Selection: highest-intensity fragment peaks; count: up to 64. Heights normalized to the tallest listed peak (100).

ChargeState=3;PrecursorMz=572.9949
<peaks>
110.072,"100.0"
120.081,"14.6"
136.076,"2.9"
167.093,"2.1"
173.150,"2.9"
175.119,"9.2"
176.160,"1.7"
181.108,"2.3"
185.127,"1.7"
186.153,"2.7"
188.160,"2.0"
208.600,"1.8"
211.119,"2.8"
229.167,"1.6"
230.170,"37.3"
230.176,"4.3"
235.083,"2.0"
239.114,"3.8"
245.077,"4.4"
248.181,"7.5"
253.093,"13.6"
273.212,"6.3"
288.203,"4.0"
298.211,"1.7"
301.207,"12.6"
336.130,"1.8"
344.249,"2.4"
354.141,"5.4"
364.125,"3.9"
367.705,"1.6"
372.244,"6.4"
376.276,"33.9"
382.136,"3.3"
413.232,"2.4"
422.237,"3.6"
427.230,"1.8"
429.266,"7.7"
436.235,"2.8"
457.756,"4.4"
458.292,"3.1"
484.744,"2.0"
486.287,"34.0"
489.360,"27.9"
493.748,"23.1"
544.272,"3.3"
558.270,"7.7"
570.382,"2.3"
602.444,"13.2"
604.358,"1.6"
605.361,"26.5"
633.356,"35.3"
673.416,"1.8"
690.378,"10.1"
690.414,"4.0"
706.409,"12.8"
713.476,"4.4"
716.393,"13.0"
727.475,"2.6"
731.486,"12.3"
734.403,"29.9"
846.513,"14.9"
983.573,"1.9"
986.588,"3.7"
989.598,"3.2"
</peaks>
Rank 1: (tmt)-AAGGFTHDELLK(tmt), probability 99%
Modifications: a TMT 6/10/11-plex tag on the N-terminus and a TMT 6/10/11-plex tag on K12
Formula: C72[13C]8H127N17[15N]2O22
Calculated mass: 1715.9612 Da
Share of listed intensity explained: 85%
Backbone bonds with an ion: 11 of 11
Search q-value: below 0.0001
Source protein: Ribosomal RNA processing protein 1 homolog A (RRP1, P56182)
Protein's organism: Homo sapiens
Observed mass: 1715.963 Da
Matched peaks:
<peaks>
110.072,"100.0" [H immonium]
120.081,"14.6" [F immonium]
136.076,"2.9" [?]
167.093,"2.1" [?]
173.150,"2.9" [?]
175.119,"9.2" [?]
176.160,"1.7" [?]
181.108,"2.3" [?]
185.127,"1.7" [?]
186.153,"2.7" [?]
188.160,"2.0" [?]
208.600,"1.8" [?]
211.119,"2.8" [TH-CO internal]
229.167,"1.6" [?]
230.170,"37.3" [cleaved tag]
230.176,"4.3" [?]
235.083,"2.0" [?]
239.114,"3.8" [TH internal]
245.077,"4.4" [DE internal]
248.181,"7.5" [?]
253.093,"13.6" [HD internal]
273.212,"6.3" [a1]
288.203,"4.0" [?]
298.211,"1.7" [?]
301.207,"12.6" [b1]
336.130,"1.8" [THD-H2O internal]
344.249,"2.4" [a2]
354.141,"5.4" [THD internal]
364.125,"3.9" [HDE-H2O internal]
367.705,"1.6" [?]
372.244,"6.4" [b2]
376.276,"33.9" [y1]
382.136,"3.3" [HDE internal]
413.232,"2.4" [?]
422.237,"3.6" [?]
427.230,"1.8" [b7-H2O 2+]
429.266,"7.7" [b3]
436.235,"2.8" [b7 2+]
457.756,"4.4" [?]
458.292,"3.1" [a4]
484.744,"2.0" [b8-H2O 2+]
486.287,"34.0" [b4]
489.360,"27.9" [y2]
493.748,"23.1" [b8 2+]
544.272,"3.3" [?]
558.270,"7.7" [b9 2+]
570.382,"2.3" [?]
602.444,"13.2" [y3]
604.358,"1.6" [?]
605.361,"26.5" [a5]
633.356,"35.3" [b5]
673.416,"1.8" [?]
690.378,"10.1" [?]
690.414,"4.0" [?]
706.409,"12.8" [a6]
713.476,"4.4" [y4-H2O]
716.393,"13.0" [b6-H2O]
727.475,"2.6" [?]
731.486,"12.3" [y4]
734.403,"29.9" [b6]
846.513,"14.9" [y5]
983.573,"1.9" [y6]
986.588,"3.7" [?]
989.598,"3.2" [?]
</peaks>

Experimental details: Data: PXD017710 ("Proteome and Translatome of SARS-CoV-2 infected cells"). The sample comes from Homo sapiens. Conditions of this sample: run type: fraction series; material: cells; fraction: 4. The digesting enzyme was trypsin. Data were collected with HCD fragmentation on Q Exactive HF.